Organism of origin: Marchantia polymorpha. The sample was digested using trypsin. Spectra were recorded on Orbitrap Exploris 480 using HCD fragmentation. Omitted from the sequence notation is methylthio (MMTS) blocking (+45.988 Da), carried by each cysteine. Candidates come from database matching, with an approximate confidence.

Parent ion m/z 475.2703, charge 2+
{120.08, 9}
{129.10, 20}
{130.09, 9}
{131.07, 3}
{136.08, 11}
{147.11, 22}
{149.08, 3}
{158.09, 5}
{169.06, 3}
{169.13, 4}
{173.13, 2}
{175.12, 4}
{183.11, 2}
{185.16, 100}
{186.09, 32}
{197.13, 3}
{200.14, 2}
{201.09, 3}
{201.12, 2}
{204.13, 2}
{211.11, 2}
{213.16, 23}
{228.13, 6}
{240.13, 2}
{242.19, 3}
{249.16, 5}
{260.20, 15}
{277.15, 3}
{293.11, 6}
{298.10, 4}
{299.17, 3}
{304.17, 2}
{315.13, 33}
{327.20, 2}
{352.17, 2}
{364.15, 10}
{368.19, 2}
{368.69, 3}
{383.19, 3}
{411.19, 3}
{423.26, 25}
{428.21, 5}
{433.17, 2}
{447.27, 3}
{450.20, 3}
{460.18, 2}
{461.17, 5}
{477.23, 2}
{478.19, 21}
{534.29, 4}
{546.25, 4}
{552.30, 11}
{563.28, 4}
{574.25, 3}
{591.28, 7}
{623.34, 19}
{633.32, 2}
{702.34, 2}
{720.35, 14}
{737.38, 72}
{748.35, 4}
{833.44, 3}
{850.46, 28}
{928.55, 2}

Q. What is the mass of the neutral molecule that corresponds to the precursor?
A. 948.526 Da, i.e. (m/z − 1.00728) × 2.

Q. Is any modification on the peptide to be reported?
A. None to report.

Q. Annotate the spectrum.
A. 147.11 is y1 +K | 260.20 is y2 +L | 423.26 is y3 +Y | 552.30 is y4 +E | 623.34 is y5 +A | 737.38 is y6 +N | 850.46 is y7 +L | 213.16 is b2 +VL | 327.20 is b3 +N | 129.10 is y1-H2O | 130.09 is y1-NH3 | 242.19 is y2-H2O | 534.29 is y4-H2O | 720.35 is y6-NH3 | 833.44 is y7-NH3 | 185.16 is a2 | 158.09 is NA-CO internal | 186.09 is NA internal | 200.14 is LN-CO internal | 201.09 is AE internal | 228.13 is LN internal | 249.16 is YL-CO internal | 277.15 is YL internal | 293.11 is EY internal | 299.17 is LNA internal | 315.13 is NAE internal | 364.15 is AEY internal | 428.21 is LNAE internal | 477.23 is AEYL internal | 478.19 is NAEY internal | 136.08 is immonium Y

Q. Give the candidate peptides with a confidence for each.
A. VLNAEYLK [99%]

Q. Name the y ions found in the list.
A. y1, y2, y3, y4, y5, y6 and y7.

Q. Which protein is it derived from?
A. CHD3-type chromatin-remodeling factor PICKLE (AXG93_3104s1030, A0A176WQC4), residues 1473 to 1480; number of other genes with the same peptide: 1.

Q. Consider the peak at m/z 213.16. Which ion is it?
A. The ion b2 gives the peak at m/z 213.16; it corresponds to the first 2 residues (VL), charge 1+.

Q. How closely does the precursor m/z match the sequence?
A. Since the calculated m/z is 475.2713, the error works out to -2.1 ppm.